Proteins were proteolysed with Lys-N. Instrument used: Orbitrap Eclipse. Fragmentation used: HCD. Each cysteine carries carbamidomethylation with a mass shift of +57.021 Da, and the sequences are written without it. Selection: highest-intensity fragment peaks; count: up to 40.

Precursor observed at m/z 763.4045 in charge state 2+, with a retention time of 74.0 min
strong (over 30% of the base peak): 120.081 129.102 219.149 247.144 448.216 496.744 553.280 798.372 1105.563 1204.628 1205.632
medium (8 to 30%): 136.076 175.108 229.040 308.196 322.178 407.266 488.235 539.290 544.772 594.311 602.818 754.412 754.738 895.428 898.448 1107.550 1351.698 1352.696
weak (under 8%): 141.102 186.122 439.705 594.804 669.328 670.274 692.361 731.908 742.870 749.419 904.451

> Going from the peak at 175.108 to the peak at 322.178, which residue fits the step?
The gap is 147.070, which matches phenylalanine (F), residue mass 147.068.

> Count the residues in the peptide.
Its length is 15 residues.

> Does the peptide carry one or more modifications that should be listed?
No modification to report.

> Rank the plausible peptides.
KGSPNANEPPLVFVG
Confidence: 0.99

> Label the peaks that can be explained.
175.108 y2
322.178 y3
186.122 b2
669.328 b7
798.372 b8
895.428 b9
448.216 b9++
496.744 b10++
1105.563 b11
553.280 b11++
1204.628 b12
602.818 b12++
1351.698 b13
439.705 b9-NH3++
488.235 b10-NH3++
544.772 b11-NH3++
594.311 b12-NH3++
219.149 internal-VF-CO
247.144 internal-VF
308.196 internal-PPL
407.266 internal-PPLV
120.081 immonium F
1205.632 b12 M+1
1352.696 b13 M+1

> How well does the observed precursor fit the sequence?
Theory gives m/z 763.4041; the error is then +0.5 ppm.